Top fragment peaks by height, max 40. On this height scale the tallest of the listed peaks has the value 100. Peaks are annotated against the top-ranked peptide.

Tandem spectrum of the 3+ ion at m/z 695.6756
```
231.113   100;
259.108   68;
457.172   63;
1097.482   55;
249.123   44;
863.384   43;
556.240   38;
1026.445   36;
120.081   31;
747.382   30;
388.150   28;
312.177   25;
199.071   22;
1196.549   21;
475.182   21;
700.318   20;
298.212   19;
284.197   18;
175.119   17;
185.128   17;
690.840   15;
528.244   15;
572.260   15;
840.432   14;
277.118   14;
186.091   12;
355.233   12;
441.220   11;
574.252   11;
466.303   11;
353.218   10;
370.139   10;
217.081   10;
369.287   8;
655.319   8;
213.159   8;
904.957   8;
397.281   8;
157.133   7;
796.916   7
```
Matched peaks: 175.119 -> y1 +R, 312.177 -> y2 +H, 441.220 -> y3 +E, 572.260 -> y4 +M, 700.318 -> y5 +Q, 863.384 -> y6 +Y, 1026.445 -> y7 +Y, 1097.482 -> y8 +A, 1196.549 -> y9 +V, 655.319 -> y10 2+ +L, 690.840 -> y11 2+ +A, 747.382 -> y12 2+ +L, 796.916 -> y13 2+ +V, 840.432 -> y14 2+ +S, 904.957 -> y15 2+ +E, 277.118 -> b2 +EF, 259.108 -> b2-H2O, 388.150 -> b3-H2O, 475.182 -> b4-H2O, 574.252 -> b5-H2O, 249.123 -> a2, 157.133 -> int LA-CO, 185.128 -> int LA, 199.071 -> int ES-H2O, 213.159 -> int VL, 217.081 -> int ES, 284.197 -> int VLA, 298.212 -> int LAL, 355.233 -> int ALVA, 397.281 -> int VLAL, 120.081 -> imm(F)
Peptide candidates:
- EFESVLALVAYYQMEHR [confident, 99%]
PTMs: none | Elemental formula: C95H141N23O28S | Calculated mass: 2084.0037 Da | Explained intensity: 71% | Bonds covered: 15 of 16 | Protein: NCK-interacting protein with SH3 domain (NCKIPSD, Q9NZQ3) | Measured neutral mass: 2084.005 Da | Order not fixed by the main ion series: E1-F2

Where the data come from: Species sampled: Homo sapiens. Ion dissociation was performed by HCD.